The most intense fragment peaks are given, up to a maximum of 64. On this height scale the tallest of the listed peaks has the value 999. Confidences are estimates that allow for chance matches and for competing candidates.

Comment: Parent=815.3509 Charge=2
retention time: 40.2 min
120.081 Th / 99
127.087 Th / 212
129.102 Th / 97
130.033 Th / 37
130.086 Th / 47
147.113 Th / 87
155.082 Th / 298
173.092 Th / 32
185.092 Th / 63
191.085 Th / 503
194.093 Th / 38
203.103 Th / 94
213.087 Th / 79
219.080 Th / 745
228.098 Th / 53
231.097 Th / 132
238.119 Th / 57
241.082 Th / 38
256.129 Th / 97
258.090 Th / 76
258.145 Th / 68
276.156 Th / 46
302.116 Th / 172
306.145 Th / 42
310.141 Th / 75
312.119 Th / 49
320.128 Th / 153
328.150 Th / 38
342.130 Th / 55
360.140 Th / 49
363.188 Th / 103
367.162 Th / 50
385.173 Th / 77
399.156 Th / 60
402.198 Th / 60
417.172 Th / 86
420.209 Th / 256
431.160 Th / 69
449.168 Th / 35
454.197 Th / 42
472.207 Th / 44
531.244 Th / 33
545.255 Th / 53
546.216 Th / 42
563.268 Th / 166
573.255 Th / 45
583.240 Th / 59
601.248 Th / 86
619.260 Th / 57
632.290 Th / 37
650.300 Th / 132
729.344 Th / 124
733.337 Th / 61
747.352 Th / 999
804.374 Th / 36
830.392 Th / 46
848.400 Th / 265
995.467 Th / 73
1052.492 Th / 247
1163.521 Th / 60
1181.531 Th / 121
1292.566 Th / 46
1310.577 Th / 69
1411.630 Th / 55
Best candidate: M[Oxidation]ATEEGFTPSE[Methyl]GSEK 90%
Modifications: oxidation on M1 and methylation on E11; Chemical formula: C67H104N16O29S; Calculated monoisotopic mass: 1628.6876 Da; Precursor mass error: -0.2 ppm; Share of listed intensity explained: 85%; Backbone bonds with an ion: 13 of 14; Source protein: Flagellar filament outer layer protein (flaA, Q73M00); Protein positions: 332-346; Observed mass: 1628.687 Da; Residues whose order the peaks leave open: M1-A2
Identified fragments: imm F at 120.081, y1-18 at 129.102, y1-17 at 130.086, y1 at 147.113, b2-64 at 155.082, internal AT at 173.092, internal PS at 185.092, a2 at 191.085, internal TE-28 at 203.103, internal TE-18 at 213.087, b2 at 219.080, internal TE at 231.097, b3-64 at 256.129, y2-18 at 258.145, y2 at 276.156, b3-18 at 302.116, internal GFT at 306.145, internal PSE[Methyl]-18 at 310.141, b3 at 320.128, internal PSE[Methyl] at 328.150, internal TEE-18 at 342.130, internal TEE at 360.140, y3 at 363.188, b4-64 at 385.173, y4-18 at 402.198, y4 at 420.209, b4-18 at 431.160, b4 at 449.168, internal PSE[Methyl]GS at 472.207, y5-18 at 545.255, y5 at 563.268, internal PSE[Methyl]GSE at 601.248, y6-18 at 632.290, y6 at 650.300, y7-18 at 729.344, y7 at 747.352, y8-18 at 830.392, y8 at 848.400, y9 at 995.467, y10 at 1052.492, y11-18 at 1163.521, y11 at 1181.531, y12-18 at 1292.566, y12 at 1310.577, y13 at 1411.630

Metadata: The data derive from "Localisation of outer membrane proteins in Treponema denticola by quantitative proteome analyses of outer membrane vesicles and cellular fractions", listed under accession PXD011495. The sample originates from Treponema denticola ATCC 35405. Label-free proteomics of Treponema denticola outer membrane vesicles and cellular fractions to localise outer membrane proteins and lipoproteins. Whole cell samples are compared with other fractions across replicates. Sample details: strain: ATCC 35405. The sample was digested using trypsin. Acquired on Q Exactive with HCD.